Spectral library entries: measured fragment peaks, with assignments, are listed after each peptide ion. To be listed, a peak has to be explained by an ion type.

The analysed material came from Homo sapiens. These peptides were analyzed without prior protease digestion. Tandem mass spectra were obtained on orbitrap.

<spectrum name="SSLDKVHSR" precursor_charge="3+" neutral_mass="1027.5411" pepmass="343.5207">
<mz>147.0768 175.1195 262.1522 307.1656 313.6913 371.2053 399.2109 498.2798 626.3768 741.4021</mz>
<rel>30 100 19 19 21 21 64 63 20 33</rel>
<label>"a(2)" "y(1)" "y(2)" "b(6)-NH3^2+" "y(5)^2+" "y(6)^2+" "y(3)" "y(4)" "y(5)" "y(6)"</label>
</spectrum>
Confidence: 0.99